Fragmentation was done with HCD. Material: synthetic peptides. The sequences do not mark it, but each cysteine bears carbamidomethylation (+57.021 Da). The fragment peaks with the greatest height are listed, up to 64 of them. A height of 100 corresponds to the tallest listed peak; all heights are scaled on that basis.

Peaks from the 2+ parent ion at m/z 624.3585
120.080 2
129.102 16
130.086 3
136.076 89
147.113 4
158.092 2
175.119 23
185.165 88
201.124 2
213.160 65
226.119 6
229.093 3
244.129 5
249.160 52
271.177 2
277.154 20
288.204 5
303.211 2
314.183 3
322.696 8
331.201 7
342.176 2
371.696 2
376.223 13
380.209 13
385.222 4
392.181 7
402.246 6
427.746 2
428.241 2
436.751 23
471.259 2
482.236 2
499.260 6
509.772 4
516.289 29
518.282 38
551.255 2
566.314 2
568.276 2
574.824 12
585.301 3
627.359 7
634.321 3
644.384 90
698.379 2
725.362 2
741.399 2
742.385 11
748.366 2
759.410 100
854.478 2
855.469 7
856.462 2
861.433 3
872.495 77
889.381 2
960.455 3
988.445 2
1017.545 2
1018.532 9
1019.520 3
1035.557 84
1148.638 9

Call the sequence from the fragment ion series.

The precursor ion at m/z 624.3585 carries charge 2+, so its neutral mass is 1246.702 Da.

Reading from the C-terminal end, the y series starts at water plus a proton (19.018):
y1 175.119: +156.101 = R
y2 288.204: +113.085 = L/I
y3 402.246: +114.042 = N
y4 516.289: +114.043 = N
y5 644.384: +128.095 = K
y6 759.410: +115.026 = D
y7 872.495: +113.085 = L/I
y8 1035.557: +163.062 = Y
y9 1148.638: +113.081 = L/I
The gap from the last y ion to the whole peptide (MH+) is 99.07, which corresponds to V

Series: b; read from: N-terminus; start: a proton (1.007):
b2 213.160: +212.153 = a gap, perhaps L/I + V
b3 376.223: +163.063 = Y

Assigned peptide VLYLDKNNLR, theoretical mass 1246.703 Da. The ladders do not distinguish L from I.

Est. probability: 99%
Fragment assignments:
136.08,immonium Y
158.09,y1-17
175.12,y1
185.17,a2
213.16,b2
229.09,internal-NN
244.13,internal-DK
249.16,internal-LY-28
271.18,y2-17
277.15,internal-LY
288.20,y2
314.18,y5-17^2+
322.70,y5^2+
342.18,internal-NNL
371.70,y6-17^2+
376.22,b3
380.21,y6^2+
385.22,y3-17
392.18,internal-YLD
402.25,y3
427.75,y7-18^2+
428.24,y7-17^2+
436.75,y7^2+
471.26,internal-LDKN
499.26,y4-17
509.77,y8-17^2+
516.29,y4
518.28,y8^2+
566.31,y9-17^2+
574.82,y9^2+
627.36,y5-17
644.38,y5
741.40,y6-18
742.39,y6-17
759.41,y6
854.48,y7-18
855.47,y7-17
872.50,y7
1017.55,y8-18
1018.53,y8-17
1035.56,y8
1148.64,y9